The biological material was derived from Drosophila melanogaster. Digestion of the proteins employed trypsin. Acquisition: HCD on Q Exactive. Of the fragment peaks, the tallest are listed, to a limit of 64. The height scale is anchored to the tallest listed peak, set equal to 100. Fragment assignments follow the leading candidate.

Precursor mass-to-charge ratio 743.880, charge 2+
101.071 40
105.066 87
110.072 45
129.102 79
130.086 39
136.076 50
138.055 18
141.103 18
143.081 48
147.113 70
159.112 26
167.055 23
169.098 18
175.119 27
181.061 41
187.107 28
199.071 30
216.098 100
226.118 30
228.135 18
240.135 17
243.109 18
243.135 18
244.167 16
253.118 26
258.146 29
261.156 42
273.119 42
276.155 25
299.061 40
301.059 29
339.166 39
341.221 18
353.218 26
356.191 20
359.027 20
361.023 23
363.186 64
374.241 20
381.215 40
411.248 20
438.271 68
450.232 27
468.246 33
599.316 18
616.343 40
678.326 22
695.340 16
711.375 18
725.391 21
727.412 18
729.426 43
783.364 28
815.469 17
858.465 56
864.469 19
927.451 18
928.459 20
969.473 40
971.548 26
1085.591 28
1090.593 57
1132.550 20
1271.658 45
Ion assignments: 147.113 -> y1 +K | 261.156 -> y2 +N | 374.241 -> y3 +L | 616.343 -> y5 +NQ | 729.426 -> y6 +L | 858.465 -> y7 +E | 971.548 -> y8 +L | 1085.591 -> y9 +N | 1271.658 -> y11 +GE | 216.098 -> b2 +SQ | 273.119 -> b3 +G | 129.102 -> y1-H2O | 130.086 -> y1-NH3 | 599.316 -> y5-NH3 | 199.071 -> b2-NH3 | 356.191 -> int(LNQ) | 101.071 -> imm(Q)
Plausible peptides: {"SQGENLELNQLNK": 0.99}
Modified residues: none | Molecular formula: C61H103N19O24 | Backbone bonds with an ion: 10 of 12 | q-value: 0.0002 | Protein: Eukaryotic translation initiation factor 2A (eIF2A, Q9VNX8) | Residues: 608-620 | Species: Drosophila melanogaster | Stretches of unproven order: S1-Q2, N9-Q10